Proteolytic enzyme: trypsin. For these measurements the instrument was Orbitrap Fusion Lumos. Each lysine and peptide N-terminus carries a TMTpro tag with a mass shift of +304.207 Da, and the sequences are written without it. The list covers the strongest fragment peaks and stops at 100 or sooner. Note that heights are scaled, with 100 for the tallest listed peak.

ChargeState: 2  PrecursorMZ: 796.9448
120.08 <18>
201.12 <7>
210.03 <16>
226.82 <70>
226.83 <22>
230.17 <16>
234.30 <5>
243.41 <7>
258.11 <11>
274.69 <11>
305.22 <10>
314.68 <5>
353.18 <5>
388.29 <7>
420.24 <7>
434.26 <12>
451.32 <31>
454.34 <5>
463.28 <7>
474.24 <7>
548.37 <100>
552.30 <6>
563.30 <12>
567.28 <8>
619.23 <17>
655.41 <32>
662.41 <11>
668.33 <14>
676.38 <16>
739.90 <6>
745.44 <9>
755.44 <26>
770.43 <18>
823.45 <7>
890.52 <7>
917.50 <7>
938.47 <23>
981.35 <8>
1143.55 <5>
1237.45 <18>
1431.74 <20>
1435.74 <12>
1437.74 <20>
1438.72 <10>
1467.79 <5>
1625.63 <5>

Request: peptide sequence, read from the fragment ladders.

At charge 2+, a precursor m/z of 796.9448 gives a neutral mass of 1591.875 Da.

With water plus a proton (19.018) as the starting point, the y ladder from the C-terminus reads:
y1 451.32: +432.30 = K(+304.21)
y3 655.41: +204.09 = a gap, perhaps F + G
y4 770.43: +115.02 = a mass that would fit D
y5 917.50: +147.07 = F
Last y ion to MH+: 675.38 = residues not identified by this step

The b-ion series, read from the N-terminus, with a start of 1.007 (one proton):
b1 434.26: +433.25 = E with the terminal +304.21
b2 563.30: +129.04 = E
b3 676.38: +113.08 = L/I
b4 823.45: +147.07 = F
b5 938.47: +115.02 = a mass that would fit D
From the final b ion to the whole peptide (MH+ minus water): 636.40 = residues not identified by this step

Together the steps give EELF[115.02][204.09]K, with each open stretch written as its mass. L stands for leucine or isoleucine, which have the same mass.

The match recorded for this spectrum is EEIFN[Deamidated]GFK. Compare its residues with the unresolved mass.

- N[Deamidated]: calculated 115.027, observed 115.02
- GF: calculated 204.090, observed 204.09
Its calculated mass is 1591.874 Da, and the precursor gives 1591.875.

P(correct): 99%
Matched peaks: imm. F 120.08 | cleaved tag 305.22 | b(1) 434.26 | y(1) 451.32 | b(2) 563.30 | y(3) 655.41 | b(3) 676.38 | y(4) 770.43 | b(4) 823.45 | y(5) 917.50 | b(5) 938.47